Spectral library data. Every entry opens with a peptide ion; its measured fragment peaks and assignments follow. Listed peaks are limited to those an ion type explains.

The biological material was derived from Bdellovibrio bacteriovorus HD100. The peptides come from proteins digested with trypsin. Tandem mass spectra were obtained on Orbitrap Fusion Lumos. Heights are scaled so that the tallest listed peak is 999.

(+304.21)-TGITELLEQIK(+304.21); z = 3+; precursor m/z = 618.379
(305.214, 108) <cleaved tag>
(451.319, 999) <y1>
(564.404, 198) <y2>
(576.369, 129) <b3>
(659.404, 84) <b4-18>
(675.432, 67) <y3-17>
(692.460, 114) <y3>
(803.497, 66) <y4-18>
(806.456, 632) <b5>
(821.510, 86) <y4>
(919.538, 245) <b6>
Confidence: confident, 99%

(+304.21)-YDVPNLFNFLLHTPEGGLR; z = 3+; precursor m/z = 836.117
(110.071, 83) <immonium H>
(120.081, 149) <immonium F>
(175.119, 59) <y1>
(212.103, 195) <internal-PN>
(233.164, 25) <internal-LF-28>
(234.124, 39) <internal-FN-28>
(239.113, 62) <internal-HT>
(251.150, 33) <internal-LH>
(261.160, 35) <internal-LF>
(262.118, 66) <internal-FN>
(325.186, 94) <internal-PNL>
(352.198, 34) <internal-LHT>
(375.203, 50) <internal-NLF>
(385.219, 28) <y4-17>
(402.245, 167) <y4>
(409.185, 41) <internal-FNF>
(424.722, 110) <y8-18(2+)>
(433.727, 36) <y8(2+)>
(468.277, 60) <b1>
(481.263, 57) <y9-18(2+)>
(583.304, 403) <b2>
(586.295, 60) <internal-PNLFN>
(611.311, 65) <y6-17>
(620.340, 28) <y11(2+)>
(628.340, 544) <y6>
(654.377, 63) <a3>
(682.372, 999) <b3>
(729.388, 356) <y7>
(830.449, 59) <prec-17(3+)>
(848.439, 76) <y8-18>
(866.446, 515) <y8>
(893.467, 612) <b5>
(912.992, 31) <y16(2+)>
(961.517, 36) <y9-18>
(978.555, 40) <a6>
(979.531, 387) <y9>
(1006.551, 244) <b6>
(1092.614, 214) <y10>
(1153.617, 68) <b7>
(1239.684, 100) <y11>
(1267.670, 51) <b8>
(1336.707, 35) <y12-17>
(1353.726, 143) <y12>
(1414.733, 52) <b9>
(1500.794, 82) <y13>
(1527.815, 29) <b10>
(1528.821, 37) <b10 isotope>
Confidence: confident, 99%

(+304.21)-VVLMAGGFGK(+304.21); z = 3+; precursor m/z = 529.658
(120.080, 397) <immonium F>
(177.102, 105) <internal-GF-28>
(203.085, 14) <internal-MA>
(205.097, 25) <internal-GF>
(260.106, 25) <internal-MAG>
(305.214, 54) <cleaved tag>
(328.208, 38) <y3(2+)>
(376.287, 63) <a1>
(404.282, 241) <b1>
(451.319, 277) <y1>
(475.354, 17) <a2>
(503.350, 496) <b2>
(508.340, 906) <y2>
(588.441, 37) <a3>
(616.434, 999) <b3>
(655.409, 117) <y3>
(712.431, 74) <y4>
(719.481, 31) <a4>
(747.474, 380) <b4>
(769.451, 125) <y5>
(818.509, 84) <b5>
(840.487, 45) <y6>
(875.533, 60) <b6>
(932.554, 150) <b7>
Confidence: confident, 99%

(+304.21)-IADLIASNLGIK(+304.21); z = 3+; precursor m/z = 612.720
(200.139, 17) <internal-NL-28>
(202.082, 36) <internal-SN>
(228.134, 23) <internal-NL>
(255.108, 18) <internal-ASN-18>
(273.119, 25) <internal-ASN>
(285.155, 12) <internal-NLG>
(305.214, 34) <cleaved tag>
(315.166, 14) <internal-SNL>
(386.203, 14) <internal-IASN>
(390.303, 24) <a1>
(418.298, 75) <b1>
(451.320, 547) <y1>
(489.334, 33) <b2>
(564.403, 154) <y2>
(603.414, 14) <y3-18>
(604.362, 500) <b3>
(621.424, 532) <y3>
(689.450, 26) <a4>
(717.445, 999) <b4>
(734.508, 70) <y4>
(802.535, 22) <a5>
(830.529, 220) <b5>
(848.549, 22) <y5>
(901.566, 104) <b6>
(918.560, 14) <y6-17>
(935.582, 21) <y6>
(970.585, 46) <b7-18>
(988.598, 26) <b7>
(1006.624, 10) <y7>
(1102.635, 27) <b8>
Confidence: confident, 99%

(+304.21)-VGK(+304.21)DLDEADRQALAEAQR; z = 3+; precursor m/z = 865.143
(175.118, 206) <y1>
(305.214, 112) <cleaved tag>
(374.214, 324) <y3>
(376.287, 76) <a1>
(404.282, 147) <b1>
(504.816, 81) <b4(2+)>
(521.790, 705) <y9(2+)>
(574.295, 63) <y5>
(614.819, 263) <y11(2+)>
(618.873, 115) <b6(2+)>
(679.342, 787) <y12(2+)>
(758.410, 102) <y7>
(793.399, 623) <y14(2+)>
(859.139, 226) <prec-18(3+)>
(859.469, 999) <prec-17(3+)>
(1008.635, 208) <b4>
(1042.573, 319) <y9>
(1095.573, 154) <y17(2+)>
(1110.608, 308) <b15(2+)>
(1357.679, 153) <y12>
(1365.783, 59) <b7>
(1551.840, 59) <b9>
Confidence: confident, 99%